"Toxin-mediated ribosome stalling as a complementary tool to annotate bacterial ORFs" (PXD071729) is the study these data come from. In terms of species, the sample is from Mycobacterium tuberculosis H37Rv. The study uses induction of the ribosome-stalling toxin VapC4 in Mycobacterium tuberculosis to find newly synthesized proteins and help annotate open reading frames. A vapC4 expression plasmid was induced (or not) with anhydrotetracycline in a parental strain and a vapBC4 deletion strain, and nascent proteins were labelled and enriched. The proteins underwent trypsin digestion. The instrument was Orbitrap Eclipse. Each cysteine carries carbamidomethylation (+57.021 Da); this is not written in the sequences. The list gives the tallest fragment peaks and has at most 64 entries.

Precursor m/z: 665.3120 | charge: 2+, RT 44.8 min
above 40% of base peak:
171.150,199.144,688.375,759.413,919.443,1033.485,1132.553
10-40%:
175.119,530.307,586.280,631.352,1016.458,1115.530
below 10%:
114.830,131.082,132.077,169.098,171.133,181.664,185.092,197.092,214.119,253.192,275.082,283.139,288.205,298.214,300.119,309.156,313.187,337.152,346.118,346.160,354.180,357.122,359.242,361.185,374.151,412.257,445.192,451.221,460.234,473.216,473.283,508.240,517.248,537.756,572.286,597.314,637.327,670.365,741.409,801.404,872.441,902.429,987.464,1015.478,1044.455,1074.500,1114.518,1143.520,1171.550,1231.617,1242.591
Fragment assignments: y1 +R at 175.119; y3 +GE at 361.185; y5 +HV at 597.314; y7 +GF at 801.404; y8 +A at 872.441; y9 +D at 987.464; y10 +S at 1074.500; y10 2+ at 537.756; y11 +P at 1171.550; y11 2+ at 586.280; y12 +A at 1242.591; a2 at 131.082
Interpretation: SAPSDAGFHVGER
ID confidence: strong, 90%
PTMs: none
Elemental formula: C56H84N18O20
Calculated monoisotopic mass: 1328.6109 Da
Protein match: Possible quinone oxidoreductase (NADPH:quinone oxidoreductase) (Zeta-crystallin) (Rv0149, P96826)
Protein positions: 71-83
Species: Mycobacterium tuberculosis
Probable second peptide in the scan: VVVNCAGTGNAIR, 2+, precursor 665.85. Ions: b2 at 199.144; y2 at 288.205; b3 at 298.214; y3 at 359.242; b4 at 412.257; y4 at 473.283; y5 at 530.307; b5 at 572.286; y6 at 631.352; y7 at 688.375; y8 at 759.413; y9 at 919.443; y10 at 1033.485; y11 at 1132.553